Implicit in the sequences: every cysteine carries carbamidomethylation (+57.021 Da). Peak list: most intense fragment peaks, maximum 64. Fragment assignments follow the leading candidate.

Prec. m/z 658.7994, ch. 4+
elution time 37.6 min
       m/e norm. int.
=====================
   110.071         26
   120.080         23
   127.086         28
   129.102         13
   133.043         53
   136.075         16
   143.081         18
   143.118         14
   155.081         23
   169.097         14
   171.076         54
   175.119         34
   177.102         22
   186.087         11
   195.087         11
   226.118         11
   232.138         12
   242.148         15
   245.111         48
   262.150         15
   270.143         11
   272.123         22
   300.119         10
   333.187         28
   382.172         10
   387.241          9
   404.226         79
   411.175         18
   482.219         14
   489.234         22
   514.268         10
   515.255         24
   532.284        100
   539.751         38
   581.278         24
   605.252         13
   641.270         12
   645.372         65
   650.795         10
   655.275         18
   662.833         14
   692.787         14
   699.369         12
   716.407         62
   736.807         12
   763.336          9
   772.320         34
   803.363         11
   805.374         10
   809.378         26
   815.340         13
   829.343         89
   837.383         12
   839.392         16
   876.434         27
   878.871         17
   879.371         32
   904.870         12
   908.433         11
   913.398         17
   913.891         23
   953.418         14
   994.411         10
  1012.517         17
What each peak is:
y1 +R 175.119
y2 +S 262.150
y3 +A 333.187
y4 +A 404.226
y5 +Q 532.284
y6 +L 645.372
y7 +A 716.407
y8 +C 876.434
b3 +WSH 411.175
b4 +A 482.219
b5 +V 581.278
b12^2 655.275
b13^2 +Y 736.807
b14^2 +A 772.320
b15^2 +N 829.343
b16^2 +V 878.871
b18^2 +CA 994.411
y5-18 514.268
y5-17 515.255
y7-17 699.369
int. AA 143.081
int. AN 186.087
int. GH 195.087
int. LQ 242.148
Imm-H 110.071
Imm-C(cam) 133.043
Imm-Y 136.075
b16^2 iso1 879.371
Peptide matches:
1. WSHAVCGTDGHTYANVCALQAASR (99%)
PTMs: only the fixed ones; Elemental formula: C110H166N36O36S2; Monoisotopic mass: 2631.1707 Da; Precursor mass error: -0.8 ppm; Matched intensity: 58%; Bonds covered: 15 of 23; Organism: Homo sapiens

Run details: The analysed material came from Homo sapiens. Sample conditions: material: intervertebral disc; clinical group: degenerative disc disease. Peptides were generated by digestion with trypsin. Measured on Q Exactive HF (HCD).